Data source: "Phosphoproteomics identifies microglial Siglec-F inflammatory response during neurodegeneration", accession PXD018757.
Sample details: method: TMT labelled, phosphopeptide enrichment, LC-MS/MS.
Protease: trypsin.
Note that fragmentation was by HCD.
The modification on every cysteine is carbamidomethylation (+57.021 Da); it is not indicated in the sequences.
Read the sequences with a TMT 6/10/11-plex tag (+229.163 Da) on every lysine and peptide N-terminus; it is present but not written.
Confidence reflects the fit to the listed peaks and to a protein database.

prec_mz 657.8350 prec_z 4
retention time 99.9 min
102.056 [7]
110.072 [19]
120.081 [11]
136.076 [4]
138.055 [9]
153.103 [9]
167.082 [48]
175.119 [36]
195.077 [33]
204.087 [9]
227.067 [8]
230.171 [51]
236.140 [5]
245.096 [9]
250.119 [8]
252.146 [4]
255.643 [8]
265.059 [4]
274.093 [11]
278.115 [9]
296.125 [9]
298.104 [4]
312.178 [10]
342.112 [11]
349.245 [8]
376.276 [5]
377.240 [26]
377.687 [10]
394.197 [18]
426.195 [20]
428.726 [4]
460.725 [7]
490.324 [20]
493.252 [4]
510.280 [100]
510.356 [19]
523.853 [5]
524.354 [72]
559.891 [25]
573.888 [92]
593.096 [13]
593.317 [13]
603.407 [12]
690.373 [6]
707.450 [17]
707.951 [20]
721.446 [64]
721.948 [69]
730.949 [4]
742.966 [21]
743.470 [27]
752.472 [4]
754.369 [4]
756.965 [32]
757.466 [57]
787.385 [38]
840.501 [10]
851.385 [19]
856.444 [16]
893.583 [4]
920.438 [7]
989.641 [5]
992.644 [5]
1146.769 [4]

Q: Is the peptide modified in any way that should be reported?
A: Yes, it bears phosphorylation on S8, phosphorylation on S12 and oxidation on M14.

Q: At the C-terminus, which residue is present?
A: It is arginine (R).

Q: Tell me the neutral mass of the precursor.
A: 2627.311 Da; that is (m/z − 1.00728) times 4.

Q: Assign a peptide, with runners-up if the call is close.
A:
1. FILSKVPS(+79.97)EAPS(+79.97)PM(+15.99)PTHR	0.99

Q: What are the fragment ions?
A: immonium E (102.056), immonium H (110.072), immonium F (120.081), y1 (175.119), cleaved tag (230.171), internal-PM(+15.99) (245.096), y4++ (255.643), internal-PS(+79.97) (265.059), y2 (312.178), a1 (349.245), b1 (377.240), y6++ (377.687), y8-H3PO4++ (460.725), b2 (490.324), y4-NH3 (493.252), y4 (510.280), b5++ (524.354), b6++ (573.888), y5-CH4SO (593.317), b3 (603.407), y6-CH4SO (690.373), b9-H3PO4++ (721.446), b9-H3PO4++ M+1 (721.948), y6 (754.369), b10-H3PO4++ (756.965), b10-H3PO4++ M+1 (757.466), y8-H3PO4 (920.438), b6 (1146.769)

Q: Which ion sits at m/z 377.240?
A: The identity of the m/z 377.240 peak is b1: the first residue (F), charge 1+.

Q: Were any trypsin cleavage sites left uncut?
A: 1 left uncut: after K5.

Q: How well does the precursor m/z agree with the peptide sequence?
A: By calculation the m/z is 657.8320, which means an error of +4.5 ppm.

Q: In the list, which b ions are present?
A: b1, b2, b3, b5 and b6.